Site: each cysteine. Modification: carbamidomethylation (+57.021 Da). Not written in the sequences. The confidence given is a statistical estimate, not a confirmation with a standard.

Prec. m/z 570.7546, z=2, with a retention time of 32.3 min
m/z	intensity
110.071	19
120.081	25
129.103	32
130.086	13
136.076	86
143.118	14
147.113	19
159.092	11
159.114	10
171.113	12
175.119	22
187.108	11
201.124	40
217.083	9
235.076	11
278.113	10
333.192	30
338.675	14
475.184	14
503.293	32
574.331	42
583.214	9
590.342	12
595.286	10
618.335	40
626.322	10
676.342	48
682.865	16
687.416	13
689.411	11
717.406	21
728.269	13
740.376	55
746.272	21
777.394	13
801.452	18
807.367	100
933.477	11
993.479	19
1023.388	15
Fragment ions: y1 at 147.113; y2 at 333.192; y4 at 595.286; y6 at 807.367; b2 at 187.108; y1-18 at 129.103; y1-17 at 130.086; a2 at 159.114; internal-PDFD at 475.184; Imm-F at 120.081; Imm-W at 159.092
Likeliest peptide: VSM(+15.99)PDFDWK 99%
Modified residues: oxidation on M3 | Chemical formula: C52H73N11O16S | Theoretical neutral mass: 1139.4957 Da | Precursor error: -1.0 ppm | Explained intensity: 30% | Bonds covered: 5 of 8 | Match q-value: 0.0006 | Neutral mass: 1139.495 Da | Order not shown by the fragments: V1-S2, P4-D5, F6-D7

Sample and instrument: The material is from Scophthalmus maximus. The enzyme used for digestion was trypsin. Precursors were fragmented using HCD; instrument: Q Exactive HF.